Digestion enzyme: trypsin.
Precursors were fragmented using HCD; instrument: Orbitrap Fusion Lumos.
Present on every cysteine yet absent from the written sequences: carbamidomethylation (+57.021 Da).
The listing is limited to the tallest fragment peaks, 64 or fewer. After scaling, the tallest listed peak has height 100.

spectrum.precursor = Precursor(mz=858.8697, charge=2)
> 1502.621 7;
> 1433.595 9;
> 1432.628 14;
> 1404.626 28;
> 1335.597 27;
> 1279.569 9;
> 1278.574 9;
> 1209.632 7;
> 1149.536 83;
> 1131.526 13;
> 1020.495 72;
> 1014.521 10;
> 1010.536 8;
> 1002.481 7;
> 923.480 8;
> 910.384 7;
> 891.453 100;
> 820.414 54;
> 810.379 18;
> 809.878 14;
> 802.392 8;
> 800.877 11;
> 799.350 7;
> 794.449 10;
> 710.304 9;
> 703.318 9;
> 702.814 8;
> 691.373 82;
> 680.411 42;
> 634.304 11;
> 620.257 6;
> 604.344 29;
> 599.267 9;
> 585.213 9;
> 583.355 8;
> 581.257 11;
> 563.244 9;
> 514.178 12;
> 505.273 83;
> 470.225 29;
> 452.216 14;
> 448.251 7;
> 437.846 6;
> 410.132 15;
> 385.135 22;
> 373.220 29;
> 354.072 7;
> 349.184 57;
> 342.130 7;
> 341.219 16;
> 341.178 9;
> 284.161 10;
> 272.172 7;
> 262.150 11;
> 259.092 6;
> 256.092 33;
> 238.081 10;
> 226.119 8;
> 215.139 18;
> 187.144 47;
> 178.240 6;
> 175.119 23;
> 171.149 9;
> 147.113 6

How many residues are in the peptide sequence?
Length: 16 residues.

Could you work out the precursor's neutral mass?
1715.725 Da, which is the difference m/z − 1.00728 multiplied by 2.

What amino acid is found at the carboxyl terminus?
Residue: arginine (R).

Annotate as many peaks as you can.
[(175.12, "y1"), (187.14, "a2"), (215.14, "b2"), (259.09, "int(EE)"), (262.15, "y2"), (284.16, "b3-H3PO4"), (341.18, "b4-H3PO4"), (349.18, "y3"), (354.07, "int(S[Phospho]GE)"), (448.25, "y4"), (470.23, "b5-H3PO4"), (505.27, "y5"), (599.27, "b6-H3PO4"), (604.34, "y6"), (691.37, "y7"), (702.81, "y14-H3PO4++"), (703.32, "y14-H3PO4++ isotope"), (799.35, "b8-H3PO4"), (809.88, "precursor-H3PO4++"), (810.38, "precursor-H3PO4++ isotope"), (820.41, "y8"), (891.45, "y9"), (1002.48, "y10-H2O"), (1020.50, "y10"), (1131.53, "y11-H2O"), (1149.54, "y11"), (1278.57, "y12"), (1279.57, "y12 isotope"), (1335.60, "y13"), (1404.63, "y14-H3PO4")]

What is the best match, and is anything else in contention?
TLS[Phospho]GEEEAESVGVSSR (99%)